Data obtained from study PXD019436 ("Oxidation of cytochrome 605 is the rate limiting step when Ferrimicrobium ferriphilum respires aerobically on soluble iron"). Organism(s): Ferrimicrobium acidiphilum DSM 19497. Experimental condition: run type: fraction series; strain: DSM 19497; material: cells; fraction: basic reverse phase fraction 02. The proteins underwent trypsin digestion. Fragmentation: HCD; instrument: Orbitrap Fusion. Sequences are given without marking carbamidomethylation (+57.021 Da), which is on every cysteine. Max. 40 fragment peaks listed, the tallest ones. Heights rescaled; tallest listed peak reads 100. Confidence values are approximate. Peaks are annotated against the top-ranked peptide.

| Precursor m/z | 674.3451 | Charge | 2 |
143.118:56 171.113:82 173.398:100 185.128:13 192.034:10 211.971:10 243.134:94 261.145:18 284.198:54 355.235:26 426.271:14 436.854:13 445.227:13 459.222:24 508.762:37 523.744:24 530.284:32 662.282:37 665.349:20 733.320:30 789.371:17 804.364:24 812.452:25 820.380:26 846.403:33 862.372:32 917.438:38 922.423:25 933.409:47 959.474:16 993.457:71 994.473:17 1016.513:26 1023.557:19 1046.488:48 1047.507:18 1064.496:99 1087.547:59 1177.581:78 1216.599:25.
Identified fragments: y2 261.145, y8 922.423, y9 993.457, y10 1064.496, y11 1177.581, b2 171.113, b3 284.198, b4 355.235, b5 426.271, b8 812.452, b10 1016.513, b10++ 508.762, b11 1087.547, b12 1216.599, y2-H2O 243.134, y10-H2O 1046.488, y10-H2O++ 523.744, a2 143.118, precursor-H2O++ 665.349, int LA 185.128
Putative IDs:
* AVLAAKEEM(ox)GAEL: 99%
Modifications: oxidation on M9 | Chemical formula: C57H98N14O21S | Calculated mass: 1346.6752 Da | Share of listed intensity explained: 62% | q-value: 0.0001 | Protein: Carbon monoxide dehydrogenase small chain (coxS, A0A0D8FWN7) | Position in protein: 145-157 | Organism: Ferrimicrobium acidiphilum | Precursor neutral mass: 1346.676 Da | Order not fixed by the main ion series: A1-V2, K6-E8, M9-G10